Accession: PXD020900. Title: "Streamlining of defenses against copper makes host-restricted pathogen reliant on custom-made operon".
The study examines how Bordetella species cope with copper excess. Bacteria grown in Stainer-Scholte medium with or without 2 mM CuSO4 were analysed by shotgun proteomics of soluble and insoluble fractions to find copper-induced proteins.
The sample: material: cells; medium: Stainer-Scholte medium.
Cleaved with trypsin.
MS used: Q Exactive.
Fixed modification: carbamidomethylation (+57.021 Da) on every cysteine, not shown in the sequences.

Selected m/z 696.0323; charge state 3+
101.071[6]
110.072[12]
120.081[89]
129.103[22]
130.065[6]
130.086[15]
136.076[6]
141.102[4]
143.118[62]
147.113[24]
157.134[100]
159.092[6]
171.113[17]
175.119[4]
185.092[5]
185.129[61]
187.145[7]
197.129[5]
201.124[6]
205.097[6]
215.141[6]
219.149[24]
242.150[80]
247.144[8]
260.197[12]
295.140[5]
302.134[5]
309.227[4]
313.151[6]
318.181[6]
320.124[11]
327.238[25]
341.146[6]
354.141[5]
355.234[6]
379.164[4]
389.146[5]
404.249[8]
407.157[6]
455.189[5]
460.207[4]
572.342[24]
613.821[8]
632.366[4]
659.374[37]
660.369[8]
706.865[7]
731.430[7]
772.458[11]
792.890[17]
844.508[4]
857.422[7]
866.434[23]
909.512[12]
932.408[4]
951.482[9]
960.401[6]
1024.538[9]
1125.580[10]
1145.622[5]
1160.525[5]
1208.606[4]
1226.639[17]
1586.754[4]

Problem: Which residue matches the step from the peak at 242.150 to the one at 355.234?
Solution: Between the peaks lies a gap of 113.084, matching leucine or isoleucine (L/I), for which the residue mass is 113.084.

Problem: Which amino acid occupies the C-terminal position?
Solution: K (lysine).

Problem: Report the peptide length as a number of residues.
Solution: The peptide is 21 residues long.

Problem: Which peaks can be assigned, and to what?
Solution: {"y1+": 147.113, "y2+": 260.197, "y4+": 404.249, "y6+": 572.342, "y7+": 659.374, "y8+": 772.458, "y9+": 909.512, "y10+": 1024.538, "y11+": 1125.580, "y12+": 1226.639, "y12++": 613.821, "y14++": 706.865, "y16++": 792.890, "y17++": 866.434, "y19++": 951.482, "b2+": 185.129, "b3+": 242.150, "b4+": 355.234, "y1-H2O+": 129.103, "y1-NH3+": 130.086, "y17-H2O++": 857.422, "a2+": 157.134, "a4+": 327.238, "int LG-CO": 143.118, "int LG": 171.113, "int SP": 185.092, "int VT": 201.124, "int FG": 205.097, "int DSV": 302.134, "int SPAG": 313.151, "int GIF": 318.181, "int FGD": 320.124, "int TDH": 354.141, "int FGDS": 407.157, "int TTDH": 455.189, "imm H": 110.072, "imm F": 120.081}

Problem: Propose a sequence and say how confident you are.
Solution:
- ALGIFGDSVTTDHISPAGSIK [0.99]